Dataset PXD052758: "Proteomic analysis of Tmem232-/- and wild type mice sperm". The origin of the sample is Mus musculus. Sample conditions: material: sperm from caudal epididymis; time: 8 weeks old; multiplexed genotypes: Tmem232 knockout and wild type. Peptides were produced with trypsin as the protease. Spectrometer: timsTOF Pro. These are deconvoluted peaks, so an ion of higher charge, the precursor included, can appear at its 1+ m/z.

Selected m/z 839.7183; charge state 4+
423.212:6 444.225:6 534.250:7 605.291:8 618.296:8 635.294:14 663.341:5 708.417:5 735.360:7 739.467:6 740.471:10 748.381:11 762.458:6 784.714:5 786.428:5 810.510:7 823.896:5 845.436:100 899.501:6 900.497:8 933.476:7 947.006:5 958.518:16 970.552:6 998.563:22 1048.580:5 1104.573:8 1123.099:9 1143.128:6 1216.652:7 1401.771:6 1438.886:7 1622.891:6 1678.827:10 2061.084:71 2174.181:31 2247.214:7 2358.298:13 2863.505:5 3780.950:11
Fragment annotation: {"534.25": "y5+", "635.29": "y6+ +T", "748.38": "y7+ +I", "845.44": "y8+ +P", "958.52": "y9+ +L", "2061.08": "y19+", "2174.18": "y20+ +L", "1123.10": "y21++ +A", "2358.30": "y22+ +L", "1048.58": "y29+++", "739.47": "b7+", "899.50": "b8+ +C[+57.0215]", "998.56": "b9+ +V", "1143.13": "b21++", "444.23": "int LGIC[+57.0215]"}
Call: VLKDLGIC[+57.0215]VLALGIGDVYKEQLLPITGNSEK
Confidence: 90%
Close rivals: nothing close
Modifications: carbamidomethylation on C8; Formula: C151H255N37O46S; Error: -0.9 ppm; Intensity explained: 66%; Backbone bonds with an ion: 13 of 30; Source protein: Collagen alpha-5(VI) chain (Col6a5, A6H584); Protein positions: 1161-1191